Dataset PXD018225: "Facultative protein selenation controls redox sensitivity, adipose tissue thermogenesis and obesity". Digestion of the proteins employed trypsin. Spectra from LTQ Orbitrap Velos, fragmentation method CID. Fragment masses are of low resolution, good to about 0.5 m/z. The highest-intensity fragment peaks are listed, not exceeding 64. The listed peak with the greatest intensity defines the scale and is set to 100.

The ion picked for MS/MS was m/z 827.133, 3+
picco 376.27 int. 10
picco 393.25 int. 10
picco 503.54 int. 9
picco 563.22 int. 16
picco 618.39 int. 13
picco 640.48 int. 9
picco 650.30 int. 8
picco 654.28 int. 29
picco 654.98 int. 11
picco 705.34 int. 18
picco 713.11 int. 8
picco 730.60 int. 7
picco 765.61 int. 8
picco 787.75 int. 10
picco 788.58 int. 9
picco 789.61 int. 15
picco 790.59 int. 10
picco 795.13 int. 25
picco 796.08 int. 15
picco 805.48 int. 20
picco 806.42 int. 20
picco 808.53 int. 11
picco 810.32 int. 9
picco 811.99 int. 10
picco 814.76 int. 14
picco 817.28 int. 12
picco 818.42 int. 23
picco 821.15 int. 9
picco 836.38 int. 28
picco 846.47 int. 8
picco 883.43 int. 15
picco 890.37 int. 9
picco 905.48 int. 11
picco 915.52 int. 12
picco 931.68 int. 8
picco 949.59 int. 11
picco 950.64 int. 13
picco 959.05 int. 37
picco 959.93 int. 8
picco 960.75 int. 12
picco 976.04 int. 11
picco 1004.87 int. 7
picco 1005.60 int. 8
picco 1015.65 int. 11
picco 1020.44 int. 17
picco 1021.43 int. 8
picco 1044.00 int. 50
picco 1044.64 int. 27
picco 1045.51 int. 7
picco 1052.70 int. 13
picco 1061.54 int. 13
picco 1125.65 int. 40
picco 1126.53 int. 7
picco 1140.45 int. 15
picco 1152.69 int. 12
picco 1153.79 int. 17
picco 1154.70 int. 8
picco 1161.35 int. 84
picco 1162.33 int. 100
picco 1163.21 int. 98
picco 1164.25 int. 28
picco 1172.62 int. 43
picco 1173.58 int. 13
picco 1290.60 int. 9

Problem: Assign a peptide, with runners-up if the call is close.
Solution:
  (tmt)-YGISGELAMRPVASLSGGQK(tmt), confident

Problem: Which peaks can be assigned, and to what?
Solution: 1044.00 -> y(19)^2+; 1172.62 -> y(10); 959.05 -> y(17)^2+; 654.28 -> b(10)^2+; 836.38 -> b(6); 818.42 -> y(6); 705.34 -> y(5); 1020.44 -> b(8); 563.22 -> b(3); 618.39 -> y(4); 1052.70 -> b(19)^2+; 1173.58 -> y(10) isotope; 915.52 -> y(16)^2+; 949.59 -> b(7); 1015.65 -> y(18)^2+; 905.48 -> y(7); 376.27 -> y(1); 393.25 -> b(1); 821.15 -> prec-H2O^3+; 931.68 -> b(16)^2+; 1021.43 -> b(8) isotope; 650.30 -> b(4); 730.60 -> y(12)^2+

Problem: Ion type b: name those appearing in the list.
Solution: b1, b3, b4, b6, b7, b8, b10, b16 and b19.

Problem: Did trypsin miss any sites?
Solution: No, none.

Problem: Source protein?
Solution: ATP-binding cassette sub-family F member 3 (Abcf3, Q8K268), residues 597 to 616.

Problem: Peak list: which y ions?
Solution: y1, y4, y5, y6, y7, y10, y12, y16, y17, y18 and y19.